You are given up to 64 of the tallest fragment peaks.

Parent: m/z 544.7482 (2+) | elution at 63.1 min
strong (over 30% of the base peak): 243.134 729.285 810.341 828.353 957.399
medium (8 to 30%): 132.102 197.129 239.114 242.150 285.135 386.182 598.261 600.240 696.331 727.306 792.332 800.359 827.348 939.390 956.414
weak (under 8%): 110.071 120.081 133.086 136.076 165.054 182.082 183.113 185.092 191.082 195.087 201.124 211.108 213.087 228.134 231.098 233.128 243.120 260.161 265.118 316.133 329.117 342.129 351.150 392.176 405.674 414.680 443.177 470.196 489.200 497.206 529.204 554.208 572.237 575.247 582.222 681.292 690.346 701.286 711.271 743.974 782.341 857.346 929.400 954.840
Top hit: THFPDETEI
Posterior probability: 99%
Modified residues: none
Calculated mass: 1087.4822 Da
Error: -0.3 ppm
Cleavages seen: 6 of 8
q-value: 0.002
Source protein: DNA topoisomerase 2-alpha (TOP2A, P11388)
Taxon: Homo sapiens
Peaks accounted for: 132.102 is y1 +I, 239.114 is b2 +TH, 386.182 is b3 +F, 598.261 is b5 +PD, 727.306 is b6 +E, 828.353 is b7 +T, 414.680 is b7(2+), 957.399 is b8 +E, 243.134 is y2-18, 810.341 is b7-18, 405.674 is b7-18(2+), 939.390 is b8-18, 470.196 is b8-18(2+), 800.359 is a7, 929.400 is a8, 185.092 is int PD-28, 213.087 is int PD, 231.098 is int ET, 342.129 is int PDE, 443.177 is int PDET, 489.200 is int FPDE, 110.071 is immonium H, 120.081 is immonium F
Further peaks fit a co-eluting peptide: FHEDAEVQL (2+), giving 260.161 is y2, 285.135 is b2, 529.204 is b4, 600.240 is b5, 729.285 is b6, 956.414 is b8

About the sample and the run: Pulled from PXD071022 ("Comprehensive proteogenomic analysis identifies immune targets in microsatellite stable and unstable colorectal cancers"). Sample source (organism): Homo sapiens. The sample: material: primary tumor tissue (colon); clinical group: colorectal adenocarcinoma; extract: HLA class I peptides (W6/32 immunoprecipitation). No enzymatic digestion preceded the measurement of these peptides. These spectra were measured on Orbitrap Ascend.